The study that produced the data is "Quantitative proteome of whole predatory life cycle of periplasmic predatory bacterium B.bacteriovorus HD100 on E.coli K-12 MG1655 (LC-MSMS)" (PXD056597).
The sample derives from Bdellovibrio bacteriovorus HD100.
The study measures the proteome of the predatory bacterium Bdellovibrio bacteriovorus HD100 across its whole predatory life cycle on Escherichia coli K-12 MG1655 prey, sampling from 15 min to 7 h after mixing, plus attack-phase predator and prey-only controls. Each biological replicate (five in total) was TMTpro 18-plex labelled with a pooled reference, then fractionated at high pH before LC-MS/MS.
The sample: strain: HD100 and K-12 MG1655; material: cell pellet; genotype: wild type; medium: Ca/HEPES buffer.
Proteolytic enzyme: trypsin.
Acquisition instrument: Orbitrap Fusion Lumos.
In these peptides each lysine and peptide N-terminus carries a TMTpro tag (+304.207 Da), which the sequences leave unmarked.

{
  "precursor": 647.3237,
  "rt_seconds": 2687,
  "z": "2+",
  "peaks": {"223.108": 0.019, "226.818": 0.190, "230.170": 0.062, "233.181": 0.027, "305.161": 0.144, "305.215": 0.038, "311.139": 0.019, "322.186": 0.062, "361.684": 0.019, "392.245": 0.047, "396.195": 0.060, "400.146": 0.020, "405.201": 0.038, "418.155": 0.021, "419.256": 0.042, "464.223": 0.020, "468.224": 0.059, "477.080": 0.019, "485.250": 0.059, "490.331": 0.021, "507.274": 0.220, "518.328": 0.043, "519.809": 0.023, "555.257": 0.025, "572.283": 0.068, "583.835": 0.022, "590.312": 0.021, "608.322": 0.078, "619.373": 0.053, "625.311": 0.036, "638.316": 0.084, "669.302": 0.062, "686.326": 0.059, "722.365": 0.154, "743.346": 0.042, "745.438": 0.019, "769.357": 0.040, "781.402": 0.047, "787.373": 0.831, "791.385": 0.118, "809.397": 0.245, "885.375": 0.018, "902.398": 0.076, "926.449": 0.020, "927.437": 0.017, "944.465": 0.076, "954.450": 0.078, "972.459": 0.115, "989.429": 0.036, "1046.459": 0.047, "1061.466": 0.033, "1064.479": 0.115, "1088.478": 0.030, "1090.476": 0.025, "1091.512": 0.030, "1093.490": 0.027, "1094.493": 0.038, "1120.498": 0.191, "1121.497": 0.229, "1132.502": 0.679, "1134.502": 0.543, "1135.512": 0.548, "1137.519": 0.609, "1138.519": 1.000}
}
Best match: SDTNSYFR (99%)
Mods: only the fixed ones
Molecular formula: C50[13C]7H85N13[15N]2O19
Error: +0.5 ppm
Backbone bonds with an ion: 6 of 7
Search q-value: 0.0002
Protein match: Ribosomal protein L11 methyltransferase (prmA, Q6MI97)
Protein's organism: Bdellovibrio bacteriovorus
Order not shown by the fragments: F7-R8
Annotation: y2 = 322.19 | y3 = 485.25 | y4 = 572.28 | y5 = 686.33 | y6 = 787.37 | y7 = 902.40 | b1 = 392.25 | b2 = 507.27 | b3 = 608.32 | b4 = 722.37 | b5 = 809.40 | b6 = 972.46 | y2-NH3 = 305.16 | y3-NH3 = 468.22 | y4-NH3 = 555.26 | y5-NH3 = 669.30 | y6-H2O = 769.36 | y7-NH3 = 885.38 | b3-H2O = 590.31 | b5-H2O = 791.39 | b6-H2O = 954.45 | a5 = 781.40 | a6 = 944.47 | precursor-H2O^2+ = 638.32 | DTNS internal = 418.16 | tag ion = 305.22